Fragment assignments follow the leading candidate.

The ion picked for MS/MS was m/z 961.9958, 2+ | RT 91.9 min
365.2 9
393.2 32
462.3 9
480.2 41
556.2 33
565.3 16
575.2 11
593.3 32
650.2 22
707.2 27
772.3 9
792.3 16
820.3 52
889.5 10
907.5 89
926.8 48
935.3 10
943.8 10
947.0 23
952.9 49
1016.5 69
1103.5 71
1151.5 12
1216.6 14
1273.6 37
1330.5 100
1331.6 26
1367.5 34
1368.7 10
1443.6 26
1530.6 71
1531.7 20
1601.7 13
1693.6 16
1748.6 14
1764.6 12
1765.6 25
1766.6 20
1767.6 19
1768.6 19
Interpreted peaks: 556.2 is y4+, 772.3 is y6+, 1016.5 is y8+, 1103.5 is y9+, 1216.6 is y10+, 1273.6 is y11+, 1330.5 is y12+, 1443.6 is y13+, 1530.6 is y14+, 480.2 is b2+, 593.3 is b3+, 650.2 is b4+, 707.2 is b5+, 820.3 is b6+, 907.5 is b7+, 1151.5 is b9+, 1367.5 is b11+, 1601.7 is b13+, 1748.6 is b14+, 462.3 is b2-H2O+, 575.2 is b3-H2O+, 889.5 is b7-H2O+, 365.2 is a1+, 565.3 is a3+, 792.3 is a6+, 393.2 is y3+ or b1+, 952.9 is p-H2O++, 1331.6 is y12+ isotope, 1368.7 is b11+ isotope, 1531.7 is y14+ isotope
Best candidate: (tmt)-YSIGGLSPFSEYAFR, probability 0.99
Calculated mass: 1921.9777 Da; Share of listed intensity explained: 83%; Backbone bonds with an ion: 11 of 14; Protein's organism: Mus musculus; Precursor neutral mass: 1921.977 Da

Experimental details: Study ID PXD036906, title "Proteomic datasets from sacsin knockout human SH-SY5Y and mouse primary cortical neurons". The sample under study is from Mus musculus. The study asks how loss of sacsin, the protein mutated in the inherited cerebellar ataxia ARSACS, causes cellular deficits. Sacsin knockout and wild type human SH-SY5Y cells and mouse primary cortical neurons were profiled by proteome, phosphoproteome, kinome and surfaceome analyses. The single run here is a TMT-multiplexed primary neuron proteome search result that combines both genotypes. Protease for the digest: trypsin. Tandem mass spectra were obtained by CID. Fragments were measured at unit resolution, so match them within 0.5 m/z.